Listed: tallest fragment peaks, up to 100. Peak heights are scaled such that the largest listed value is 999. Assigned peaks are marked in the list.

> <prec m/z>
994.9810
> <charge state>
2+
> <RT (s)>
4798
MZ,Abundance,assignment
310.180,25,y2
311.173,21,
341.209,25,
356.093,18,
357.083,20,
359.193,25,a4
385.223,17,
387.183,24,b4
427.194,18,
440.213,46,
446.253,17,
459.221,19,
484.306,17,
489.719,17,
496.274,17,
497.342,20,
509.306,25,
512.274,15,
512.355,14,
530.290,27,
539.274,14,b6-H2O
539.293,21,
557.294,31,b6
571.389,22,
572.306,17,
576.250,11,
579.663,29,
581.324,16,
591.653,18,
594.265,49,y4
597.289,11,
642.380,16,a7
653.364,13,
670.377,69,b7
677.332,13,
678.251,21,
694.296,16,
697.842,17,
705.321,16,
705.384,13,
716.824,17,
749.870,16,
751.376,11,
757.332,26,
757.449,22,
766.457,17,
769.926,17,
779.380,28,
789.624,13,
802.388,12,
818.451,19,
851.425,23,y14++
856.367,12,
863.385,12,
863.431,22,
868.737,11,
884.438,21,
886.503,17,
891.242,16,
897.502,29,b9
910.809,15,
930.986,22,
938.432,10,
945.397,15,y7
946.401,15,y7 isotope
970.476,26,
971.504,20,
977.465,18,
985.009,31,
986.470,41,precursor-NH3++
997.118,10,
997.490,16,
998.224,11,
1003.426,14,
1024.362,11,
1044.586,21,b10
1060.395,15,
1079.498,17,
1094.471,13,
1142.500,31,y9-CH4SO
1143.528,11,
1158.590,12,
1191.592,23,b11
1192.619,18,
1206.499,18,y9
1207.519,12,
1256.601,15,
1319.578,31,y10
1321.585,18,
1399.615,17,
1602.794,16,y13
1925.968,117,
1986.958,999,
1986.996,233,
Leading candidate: ASEVGLLLNFM[Oxidation]GFHM[Oxidation]YK (probable)
Modified residues: oxidation on M11 and oxidation on M15 | Elemental formula: C91H137N21O25S2 | Theoretical neutral mass: 1987.9536 Da | Precursor error: -3.1 ppm | Explained intensity: 16% | Bond coverage: 10 of 16 | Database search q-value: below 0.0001 | Neutral mass: 1987.947 Da | Order taken from the database: A1-E3, G5-L6, G12-F13, H14-M15, Y16-K17

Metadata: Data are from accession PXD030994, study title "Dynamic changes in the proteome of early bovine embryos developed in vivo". Source organism: Bos taurus. Digestion of the proteins employed trypsin. Mass spectrometer used: timsTOF Pro.